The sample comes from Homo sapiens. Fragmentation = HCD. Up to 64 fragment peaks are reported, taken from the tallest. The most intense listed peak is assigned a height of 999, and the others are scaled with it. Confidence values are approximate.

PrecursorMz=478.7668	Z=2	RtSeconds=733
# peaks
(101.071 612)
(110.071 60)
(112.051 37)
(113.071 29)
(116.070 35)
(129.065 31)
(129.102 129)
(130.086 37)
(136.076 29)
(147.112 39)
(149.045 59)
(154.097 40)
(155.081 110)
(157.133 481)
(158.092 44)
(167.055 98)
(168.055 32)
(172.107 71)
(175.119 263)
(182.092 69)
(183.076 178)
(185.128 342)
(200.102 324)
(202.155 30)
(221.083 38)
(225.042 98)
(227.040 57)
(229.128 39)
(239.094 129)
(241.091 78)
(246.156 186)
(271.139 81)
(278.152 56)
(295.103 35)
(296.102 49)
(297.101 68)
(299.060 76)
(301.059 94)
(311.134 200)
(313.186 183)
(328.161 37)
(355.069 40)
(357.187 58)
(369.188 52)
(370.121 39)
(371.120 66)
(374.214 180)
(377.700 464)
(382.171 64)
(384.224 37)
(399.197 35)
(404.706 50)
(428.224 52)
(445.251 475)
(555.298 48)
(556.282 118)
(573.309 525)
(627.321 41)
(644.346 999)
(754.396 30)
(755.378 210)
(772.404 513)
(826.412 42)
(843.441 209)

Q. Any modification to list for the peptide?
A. Nope.

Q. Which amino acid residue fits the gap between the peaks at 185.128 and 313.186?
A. Spacing 128.058 -> glutamine (Q), residue mass 128.059.

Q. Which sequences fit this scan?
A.
  LAQAQAQAR - confident, 99%

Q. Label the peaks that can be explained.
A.
175.119 → y1+
246.156 → y2+
374.214 → y3+
445.251 → y4+
573.309 → y5+
644.346 → y6+
772.404 → y7+
843.441 → y8+
185.128 → b2+
313.186 → b3+
384.224 → b4+
158.092 → y1-NH3+
229.128 → y2-NH3+
357.187 → y3-NH3+
428.224 → y4-NH3+
556.282 → y5-NH3+
627.321 → y6-NH3+
755.378 → y7-NH3+
826.412 → y8-NH3+
157.133 → a2+
172.107 → int AQ-CO
200.102 → int AQ
271.139 → int AQA
328.161 → int QAQ
399.197 → int AQAQ
101.071 → imm(Q)